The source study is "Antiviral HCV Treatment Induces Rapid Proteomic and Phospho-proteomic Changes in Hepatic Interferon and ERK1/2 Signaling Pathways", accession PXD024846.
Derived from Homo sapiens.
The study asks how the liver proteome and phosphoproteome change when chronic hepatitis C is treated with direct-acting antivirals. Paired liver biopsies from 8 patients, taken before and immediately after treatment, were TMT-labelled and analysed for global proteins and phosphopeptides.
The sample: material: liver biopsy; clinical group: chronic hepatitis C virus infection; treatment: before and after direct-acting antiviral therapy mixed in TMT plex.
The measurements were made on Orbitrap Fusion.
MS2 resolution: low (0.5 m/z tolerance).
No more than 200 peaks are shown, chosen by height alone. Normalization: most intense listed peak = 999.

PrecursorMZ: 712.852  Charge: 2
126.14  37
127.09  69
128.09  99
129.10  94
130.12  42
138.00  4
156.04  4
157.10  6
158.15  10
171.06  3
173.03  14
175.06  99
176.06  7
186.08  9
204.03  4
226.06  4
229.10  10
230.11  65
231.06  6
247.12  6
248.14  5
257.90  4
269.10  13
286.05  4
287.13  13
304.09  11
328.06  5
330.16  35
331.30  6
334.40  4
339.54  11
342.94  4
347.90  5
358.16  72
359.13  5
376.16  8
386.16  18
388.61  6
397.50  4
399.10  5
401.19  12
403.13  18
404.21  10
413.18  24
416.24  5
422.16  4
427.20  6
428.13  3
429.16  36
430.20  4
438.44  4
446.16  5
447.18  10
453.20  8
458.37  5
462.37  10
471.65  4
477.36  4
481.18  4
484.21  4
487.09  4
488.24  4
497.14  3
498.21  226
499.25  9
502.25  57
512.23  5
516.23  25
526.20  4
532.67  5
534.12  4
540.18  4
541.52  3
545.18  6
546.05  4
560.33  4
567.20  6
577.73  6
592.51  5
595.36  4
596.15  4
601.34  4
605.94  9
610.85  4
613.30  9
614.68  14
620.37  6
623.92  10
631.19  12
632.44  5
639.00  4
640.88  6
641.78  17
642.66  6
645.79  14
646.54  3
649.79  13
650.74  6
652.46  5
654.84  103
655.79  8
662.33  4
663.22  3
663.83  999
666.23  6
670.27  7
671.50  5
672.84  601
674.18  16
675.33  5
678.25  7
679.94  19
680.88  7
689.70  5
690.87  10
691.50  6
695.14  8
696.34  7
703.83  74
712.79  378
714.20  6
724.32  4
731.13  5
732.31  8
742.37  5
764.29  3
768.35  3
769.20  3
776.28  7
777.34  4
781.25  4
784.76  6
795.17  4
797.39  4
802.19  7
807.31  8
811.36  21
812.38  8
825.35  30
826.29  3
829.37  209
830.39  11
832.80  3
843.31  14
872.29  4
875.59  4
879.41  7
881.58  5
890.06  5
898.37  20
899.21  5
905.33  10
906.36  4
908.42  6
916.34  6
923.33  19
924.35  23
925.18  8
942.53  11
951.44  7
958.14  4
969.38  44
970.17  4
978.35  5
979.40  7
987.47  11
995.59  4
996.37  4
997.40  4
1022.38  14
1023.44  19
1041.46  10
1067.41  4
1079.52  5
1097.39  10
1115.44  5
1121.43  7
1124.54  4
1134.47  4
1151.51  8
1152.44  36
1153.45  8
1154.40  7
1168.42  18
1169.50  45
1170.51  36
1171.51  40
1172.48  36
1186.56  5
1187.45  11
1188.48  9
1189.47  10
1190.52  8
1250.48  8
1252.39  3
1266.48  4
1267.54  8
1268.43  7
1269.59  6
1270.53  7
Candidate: [TMT6plex]-QAS[Phospho]PTEVVER
Confidence in the match: secure, 99%
Lower-ranked matches: none in contention
Modifications: a TMT 6/10/11-plex tag on the N-terminus and phosphorylation on S3
Elemental formula: C54[13C]4H99N15[15N]O23P
Calculated monoisotopic mass: 1423.6911 Da
Source protein: Pumilio homolog 2 (PUM2, Q8TB72)
Position in protein: 180-189
Neutral mass: 1423.689 Da
Order taken from the database: P4-E6, V7-E9
Assignments: 175.06 is y1, 330.16 is a1, 358.16 is b1, 359.13 is b1+i, 429.16 is b2, 430.20 is b2+i, 498.21 is b3-H3PO4, 499.25 is b3-H3PO4+i, 502.25 is y4, 663.83 is prec-H3PO4^2, 703.83 is prec-H2O^2, 811.36 is y7-H2O, 812.38 is y7-H2O+i, 825.35 is b6-H3PO4, 826.29 is b6-H3PO4+i, 829.37 is y7, 830.39 is y7+i, 898.37 is y8-H3PO4, 899.21 is y8-H3PO4+i, 924.35 is b7-H3PO4, 925.18 is b7-H3PO4+i, 969.38 is y9-H3PO4, 1152.44 is b9-H3PO4, 1153.45 is b9-H3PO4+i